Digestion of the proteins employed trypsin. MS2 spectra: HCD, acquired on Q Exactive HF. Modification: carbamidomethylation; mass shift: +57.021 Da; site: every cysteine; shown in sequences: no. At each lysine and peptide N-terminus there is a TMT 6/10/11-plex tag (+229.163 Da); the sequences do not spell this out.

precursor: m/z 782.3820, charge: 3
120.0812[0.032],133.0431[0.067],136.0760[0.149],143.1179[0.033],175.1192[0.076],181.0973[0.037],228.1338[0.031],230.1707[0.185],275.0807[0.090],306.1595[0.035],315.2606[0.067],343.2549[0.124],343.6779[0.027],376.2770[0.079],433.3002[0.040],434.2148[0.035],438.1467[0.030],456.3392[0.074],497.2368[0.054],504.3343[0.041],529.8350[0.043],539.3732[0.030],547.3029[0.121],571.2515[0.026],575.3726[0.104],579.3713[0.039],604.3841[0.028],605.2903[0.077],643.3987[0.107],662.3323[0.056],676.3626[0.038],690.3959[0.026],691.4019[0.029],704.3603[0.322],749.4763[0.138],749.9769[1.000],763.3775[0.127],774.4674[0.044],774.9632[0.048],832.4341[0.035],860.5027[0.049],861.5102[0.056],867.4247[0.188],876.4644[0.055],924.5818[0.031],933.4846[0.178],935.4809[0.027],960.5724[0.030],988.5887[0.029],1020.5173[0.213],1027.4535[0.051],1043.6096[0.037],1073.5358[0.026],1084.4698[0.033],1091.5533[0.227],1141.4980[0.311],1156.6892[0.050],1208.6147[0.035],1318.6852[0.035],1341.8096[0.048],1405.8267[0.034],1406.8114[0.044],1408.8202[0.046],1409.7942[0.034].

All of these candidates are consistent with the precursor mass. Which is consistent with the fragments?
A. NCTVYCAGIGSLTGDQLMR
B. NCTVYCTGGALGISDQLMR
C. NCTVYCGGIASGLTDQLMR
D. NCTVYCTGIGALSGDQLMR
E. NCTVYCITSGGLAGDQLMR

The answer is NCTVYCGGIASGLTDQLMR, option C. How many b and y ions match? 11 for A, 9 for B, 16 for C, 9 for D and 9 for E.

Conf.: 99%
Fragment annotation: 704.3603 is b4, 1141.4980 is b8, 1091.5533 is y10, 1020.5173 is y9, 867.4247 is b5, 230.1707 is tag ion, 933.4846 is y8, 136.0760 is immonium Y, 763.3775 is y6, 547.3029 is y4, 275.0807 is internal-CGG, 605.2903 is b3, 175.1192 is y1, 133.0431 is immonium C(cam), 662.3323 is y5, 876.4644 is y7, 1027.4535 is b6, 676.3626 is a4, 1318.6852 is y13, 306.1595 is y2, 1084.4698 is b7, 228.1338 is internal-GGI, 438.1467 is internal-YCGG, 1073.5358 is y10-H2O